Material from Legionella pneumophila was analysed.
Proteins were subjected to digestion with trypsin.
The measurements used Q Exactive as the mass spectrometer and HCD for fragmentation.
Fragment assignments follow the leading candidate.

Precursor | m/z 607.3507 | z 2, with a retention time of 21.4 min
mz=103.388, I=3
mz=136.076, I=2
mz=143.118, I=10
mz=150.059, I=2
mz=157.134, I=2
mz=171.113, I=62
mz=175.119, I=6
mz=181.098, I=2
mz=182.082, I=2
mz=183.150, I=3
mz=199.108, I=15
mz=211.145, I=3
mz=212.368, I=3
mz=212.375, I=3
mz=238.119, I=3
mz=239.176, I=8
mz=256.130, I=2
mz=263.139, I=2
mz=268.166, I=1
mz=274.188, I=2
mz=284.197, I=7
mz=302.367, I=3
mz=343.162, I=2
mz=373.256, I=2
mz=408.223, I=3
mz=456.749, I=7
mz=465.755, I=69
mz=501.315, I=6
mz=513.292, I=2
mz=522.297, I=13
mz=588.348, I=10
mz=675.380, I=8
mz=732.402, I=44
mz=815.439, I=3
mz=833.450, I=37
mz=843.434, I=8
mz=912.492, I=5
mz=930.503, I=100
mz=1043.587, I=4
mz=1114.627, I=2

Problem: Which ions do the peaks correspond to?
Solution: 175.119 y1 +R, 274.188 y2 +V, 373.256 y3 +V, 501.315 y5 +GA, 588.348 y6 +S, 675.380 y7 +S, 732.402 y8 +G, 833.450 y9 +T, 930.503 y10 +P, 465.755 y10^2, 1043.587 y11 +L, 522.297 y11^2, 1114.627 y12 +A, 171.113 b2 +VA, 284.197 b3 +L, 815.439 y9-H2O, 408.223 y9-H2O^2, 912.492 y10-H2O, 456.749 y10-H2O^2, 513.292 y11-H2O^2, 143.118 a2, 181.098 int(PT-H2O), 183.150 int(LP-CO), 199.108 int(PT), 211.145 int(LP), 238.119 int(PTG-H2O), 256.130 int(PTG), 343.162 int(PTGS)

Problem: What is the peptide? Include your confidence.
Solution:
1. VALPTGSSGAVVR, very high

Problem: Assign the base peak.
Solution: That peak, m/z 930.503, is y10: the last 10 residues (PTGSSGAVVR), charge 1+.

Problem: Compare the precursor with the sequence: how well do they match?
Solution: By calculation the m/z is 607.3486, which means an error of +3.5 ppm.

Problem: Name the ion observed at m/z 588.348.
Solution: Ion: y6. m/z: 588.348. Corresponds to the last 6 residues (SGAVVR), charge 1+.

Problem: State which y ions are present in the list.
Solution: y1, y2, y3, y5, y6, y7, y8, y9, y10, y11 and y12.